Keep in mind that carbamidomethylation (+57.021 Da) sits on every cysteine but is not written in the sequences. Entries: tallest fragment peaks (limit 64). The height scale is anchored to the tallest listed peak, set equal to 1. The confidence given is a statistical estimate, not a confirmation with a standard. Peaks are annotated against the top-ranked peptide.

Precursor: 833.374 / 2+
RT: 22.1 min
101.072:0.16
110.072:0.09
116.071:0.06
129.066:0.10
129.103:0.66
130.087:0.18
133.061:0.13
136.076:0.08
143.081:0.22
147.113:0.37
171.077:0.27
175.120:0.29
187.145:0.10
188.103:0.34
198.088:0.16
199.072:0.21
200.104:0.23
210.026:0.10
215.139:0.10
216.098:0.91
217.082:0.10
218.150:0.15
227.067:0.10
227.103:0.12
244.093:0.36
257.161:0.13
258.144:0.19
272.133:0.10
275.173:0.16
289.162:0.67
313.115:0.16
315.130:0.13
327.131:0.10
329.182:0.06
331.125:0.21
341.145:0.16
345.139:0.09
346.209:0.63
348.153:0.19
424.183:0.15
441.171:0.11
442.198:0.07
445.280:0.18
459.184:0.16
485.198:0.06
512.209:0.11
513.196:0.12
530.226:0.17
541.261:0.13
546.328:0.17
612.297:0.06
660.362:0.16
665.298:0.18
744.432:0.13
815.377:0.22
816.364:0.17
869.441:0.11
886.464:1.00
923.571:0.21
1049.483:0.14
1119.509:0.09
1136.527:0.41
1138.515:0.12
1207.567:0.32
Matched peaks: {"886.464": "y8", "216.098": "b2", "129.103": "y1-H2O", "346.209": "y3", "1136.527": "y10", "147.113": "y1", "244.093": "internal DQ", "188.103": "a2", "1207.567": "y11", "200.104": "internal QA", "199.072": "b2-NH3", "331.125": "b3", "258.144": "y2-NH3", "130.087": "y1-NH3", "445.280": "y4", "546.328": "y5", "530.226": "b5", "101.072": "immonium Q", "275.173": "y2", "459.184": "b4", "198.088": "b2-H2O", "341.145": "internal PEN", "660.362": "y6", "313.115": "b3-H2O", "1049.483": "y9", "257.161": "y2-H2O", "541.261": "internal PENTV", "315.130": "internal DQA", "513.196": "b5-NH3", "227.103": "internal PE", "441.171": "b4-H2O", "512.209": "b5-H2O", "869.441": "y8-NH3", "217.082": "internal TD", "327.131": "internal TDQ-H2O", "345.139": "internal TDQ", "1119.509": "y10-NH3", "329.182": "y3-NH3", "612.297": "internal PENTVA"}
Possible sequences:
  NTDQASM(diox)PENTVAQK, highly likely
Modified residues: dioxidation on M7
Molecular formula: C65H108N20O29S
Monoisotopic mass: 1664.7312 Da
Intensity explained: 69%
Bonds covered: 12 of 14
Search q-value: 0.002

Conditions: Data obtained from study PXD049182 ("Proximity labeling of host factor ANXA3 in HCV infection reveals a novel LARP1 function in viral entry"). The proteins had been digested by trypsin. Instrument used: Q Exactive. Fragmentation used: HCD.